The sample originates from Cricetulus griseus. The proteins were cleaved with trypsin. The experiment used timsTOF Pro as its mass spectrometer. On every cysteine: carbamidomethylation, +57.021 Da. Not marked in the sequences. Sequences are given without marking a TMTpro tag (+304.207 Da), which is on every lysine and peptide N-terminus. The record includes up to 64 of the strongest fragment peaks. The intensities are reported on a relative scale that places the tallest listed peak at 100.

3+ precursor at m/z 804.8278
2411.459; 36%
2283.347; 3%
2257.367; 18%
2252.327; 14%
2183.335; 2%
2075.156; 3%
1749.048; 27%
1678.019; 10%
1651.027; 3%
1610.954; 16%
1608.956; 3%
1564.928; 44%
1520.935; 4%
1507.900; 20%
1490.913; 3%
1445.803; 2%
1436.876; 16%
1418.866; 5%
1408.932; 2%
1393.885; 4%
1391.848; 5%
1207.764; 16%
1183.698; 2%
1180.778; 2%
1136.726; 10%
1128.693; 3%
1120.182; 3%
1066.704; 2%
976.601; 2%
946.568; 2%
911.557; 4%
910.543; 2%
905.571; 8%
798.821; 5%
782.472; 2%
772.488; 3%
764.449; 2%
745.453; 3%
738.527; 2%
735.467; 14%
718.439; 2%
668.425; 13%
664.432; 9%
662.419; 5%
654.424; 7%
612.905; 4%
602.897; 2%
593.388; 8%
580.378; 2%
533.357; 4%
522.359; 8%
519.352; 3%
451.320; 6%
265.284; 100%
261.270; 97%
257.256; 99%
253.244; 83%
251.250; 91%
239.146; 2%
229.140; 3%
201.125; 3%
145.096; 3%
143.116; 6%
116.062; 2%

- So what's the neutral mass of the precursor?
  2411.462 Da, from (m/z − 1.00728) × 3.

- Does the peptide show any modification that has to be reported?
  No modification to report.

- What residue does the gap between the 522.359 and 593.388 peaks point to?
  The gap comes to 71.029. The residue that fits is alanine (A), residue mass 71.037.

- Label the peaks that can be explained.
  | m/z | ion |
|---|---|
| 451.320 | y1+ |
| 522.359 | y2+ |
| 593.388 | y3+ |
| 664.432 | y4+ |
| 735.467 | y5+ |
| 905.571 | y7+ |
| 976.601 | y8+ |
| 533.357 | b5++ |
| 1136.726 | b6+ |
| 1207.764 | b7+ |
| 668.425 | b8++ |
| 1436.876 | b9+ |
| 1507.900 | b10+ |
| 1564.928 | b11+ |
| 1678.019 | b12+ |
| 1749.048 | b13+ |
| 910.543 | b14++ |
| 718.439 | y5-NH3+ |
| 1418.866 | b9-H2O+ |
| 745.453 | b10-H2O++ |
| 798.821 | prec-H2O+++ |

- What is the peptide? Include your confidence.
  * KGTGIAAQTAGIAAAAK - very high

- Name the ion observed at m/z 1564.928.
  m/z 1564.928 = b11+; the first 11 residues (KGTGIAAQTAG), charge 1+.

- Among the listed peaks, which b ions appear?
  b5, b6, b7, b8, b9, b10, b11, b12, b13 and b14.